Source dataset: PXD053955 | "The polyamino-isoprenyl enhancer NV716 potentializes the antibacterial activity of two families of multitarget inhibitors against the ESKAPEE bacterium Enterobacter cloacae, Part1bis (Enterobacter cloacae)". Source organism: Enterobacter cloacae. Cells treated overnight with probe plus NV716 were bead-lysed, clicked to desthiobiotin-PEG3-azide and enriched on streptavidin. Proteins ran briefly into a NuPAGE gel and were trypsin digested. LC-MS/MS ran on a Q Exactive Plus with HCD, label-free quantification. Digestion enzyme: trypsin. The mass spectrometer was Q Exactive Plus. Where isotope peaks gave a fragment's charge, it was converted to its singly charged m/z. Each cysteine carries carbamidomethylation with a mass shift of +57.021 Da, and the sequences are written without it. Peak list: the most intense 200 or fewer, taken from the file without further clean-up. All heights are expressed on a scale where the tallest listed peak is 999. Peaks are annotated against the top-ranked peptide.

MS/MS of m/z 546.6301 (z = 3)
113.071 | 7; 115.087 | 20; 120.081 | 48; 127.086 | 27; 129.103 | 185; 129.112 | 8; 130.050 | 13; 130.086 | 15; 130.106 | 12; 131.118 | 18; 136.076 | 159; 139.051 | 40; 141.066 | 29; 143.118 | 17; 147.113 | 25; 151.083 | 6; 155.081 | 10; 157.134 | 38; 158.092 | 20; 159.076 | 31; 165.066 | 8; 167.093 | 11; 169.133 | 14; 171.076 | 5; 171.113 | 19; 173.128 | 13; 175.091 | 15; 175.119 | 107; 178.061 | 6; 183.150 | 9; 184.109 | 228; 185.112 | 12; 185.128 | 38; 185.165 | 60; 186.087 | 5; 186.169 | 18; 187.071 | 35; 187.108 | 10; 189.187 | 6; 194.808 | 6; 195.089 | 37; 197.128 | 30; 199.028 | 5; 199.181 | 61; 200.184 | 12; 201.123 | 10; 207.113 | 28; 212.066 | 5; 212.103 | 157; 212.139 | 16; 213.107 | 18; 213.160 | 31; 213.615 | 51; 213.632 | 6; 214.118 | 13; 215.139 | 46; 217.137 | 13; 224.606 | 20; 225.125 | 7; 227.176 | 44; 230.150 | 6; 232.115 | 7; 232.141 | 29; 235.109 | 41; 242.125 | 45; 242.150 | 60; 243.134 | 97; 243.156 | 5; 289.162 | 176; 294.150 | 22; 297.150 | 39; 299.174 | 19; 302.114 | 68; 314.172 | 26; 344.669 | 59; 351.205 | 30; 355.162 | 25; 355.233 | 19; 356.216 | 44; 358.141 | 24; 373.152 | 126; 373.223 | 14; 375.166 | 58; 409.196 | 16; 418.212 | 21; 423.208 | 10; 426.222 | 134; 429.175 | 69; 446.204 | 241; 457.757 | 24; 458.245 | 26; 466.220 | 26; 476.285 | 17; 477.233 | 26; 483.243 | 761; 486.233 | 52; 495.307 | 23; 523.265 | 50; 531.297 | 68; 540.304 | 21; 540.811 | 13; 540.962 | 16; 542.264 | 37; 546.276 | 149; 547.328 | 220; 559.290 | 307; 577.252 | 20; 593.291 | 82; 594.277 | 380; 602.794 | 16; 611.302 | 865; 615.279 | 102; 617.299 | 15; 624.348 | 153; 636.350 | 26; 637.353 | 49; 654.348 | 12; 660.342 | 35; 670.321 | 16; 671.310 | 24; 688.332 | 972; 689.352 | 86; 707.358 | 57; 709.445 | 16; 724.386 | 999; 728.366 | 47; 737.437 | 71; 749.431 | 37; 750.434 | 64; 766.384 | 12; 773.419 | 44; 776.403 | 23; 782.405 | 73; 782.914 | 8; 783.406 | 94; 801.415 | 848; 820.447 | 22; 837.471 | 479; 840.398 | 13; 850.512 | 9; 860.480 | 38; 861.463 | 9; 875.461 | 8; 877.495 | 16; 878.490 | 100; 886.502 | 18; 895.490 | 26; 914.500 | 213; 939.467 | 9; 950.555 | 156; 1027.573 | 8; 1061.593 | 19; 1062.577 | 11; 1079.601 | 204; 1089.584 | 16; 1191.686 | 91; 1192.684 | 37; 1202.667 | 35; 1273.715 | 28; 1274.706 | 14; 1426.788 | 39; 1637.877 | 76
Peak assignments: 175.12 = y1 +R; 289.16 = y5^2+; 724.39 = y6 +F; 476.29 = y8^2+ +VK; 187.11 = b2 +SV; 914.50 = b9; 457.76 = b9^2+; 1061.59 = b10 +F; 531.30 = b10^2+; 158.09 = y1-NH3; 207.11 = y4-NH3^2+; 559.29 = y5-H2O; 707.36 = y6-NH3; 670.32 = b7-NH3; 540.96 = precursor-NH3^3+; 120.08 = F immonium
Best match: SVSGNNKVKFFPASR
Estimated probability: 55%